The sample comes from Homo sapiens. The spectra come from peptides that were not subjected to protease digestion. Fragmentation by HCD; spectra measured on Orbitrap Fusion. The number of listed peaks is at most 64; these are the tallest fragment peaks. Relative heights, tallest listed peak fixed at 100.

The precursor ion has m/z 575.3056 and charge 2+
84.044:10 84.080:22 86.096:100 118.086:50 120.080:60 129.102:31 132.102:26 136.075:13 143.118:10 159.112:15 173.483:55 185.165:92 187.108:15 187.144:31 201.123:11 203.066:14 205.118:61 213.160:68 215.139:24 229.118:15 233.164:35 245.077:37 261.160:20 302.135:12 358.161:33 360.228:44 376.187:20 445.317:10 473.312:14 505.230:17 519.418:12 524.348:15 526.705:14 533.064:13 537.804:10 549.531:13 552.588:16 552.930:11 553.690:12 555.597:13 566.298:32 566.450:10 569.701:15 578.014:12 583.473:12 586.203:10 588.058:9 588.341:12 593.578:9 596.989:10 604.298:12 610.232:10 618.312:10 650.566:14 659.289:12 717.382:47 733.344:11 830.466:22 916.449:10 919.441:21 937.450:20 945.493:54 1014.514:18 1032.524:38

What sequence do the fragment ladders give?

Precursor at m/z 575.3056 and 2+, hence neutral mass 1148.597 Da.

From a start of water plus a proton (19.018), the y ions read from the C-terminal end:
y1 118.086: +99.068 = V
y2 205.118: +87.032 = S
y? 937.450: +732.332 = a gap, left open
Taking the last y ion from MH+ leaves 212.15 = a gap that could be L/I + V

b series, N-terminal end first, starting from the mass of a proton (1.007):
b2 213.160: +212.153 = a gap that could be L/I + V
b3 360.228: +147.068 = F
b4 473.312: +113.084 = L/I
b5 588.341: +115.029 = D
b6 717.382: +129.041 = E
b7 830.466: +113.084 = L/I
b8 945.493: +115.027 = D
b9 1032.524: +87.031 = S
Difference between MH+ less water and the last b ion: 99.07 = V

Result: [gap 212.153]FLDELDSV, incomplete where a mass is shown. Leu and Ile weigh the same, so both are written L.

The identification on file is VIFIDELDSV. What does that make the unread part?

Gap 212.153 -> VI (212.152)
Peptide mass: 1148.597 Da (calculated).

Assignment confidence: 99%
Peak identities: y(1) 118.086 | y(2) 205.118 | y(8) 937.450 | b(2) 213.160 | b(3) 360.228 | b(4) 473.312 | b(5) 588.341 | b(6) 717.382 | b(7) 830.466 | b(8) 945.493 | b(9) 1032.524 | y(2)-H2O 187.108 | y(3)-H2O 302.135 | y(6)-H2O 659.289 | y(8)-H2O 919.441 | b(9)-H2O 1014.514 | a(2) 185.165 | a(4) 445.317 | prec-H2O(2+) 566.298 | internal ID-CO 201.123 | internal DS 203.066 | internal ID 229.118 | internal IF-CO 233.164 | internal DE 245.077 | internal IF 261.160 | internal IDE 358.161 | internal FID 376.187 | internal FIDE 505.230 | imm. E-H2O 84.044 | imm. L/I 86.096 | imm. F 120.080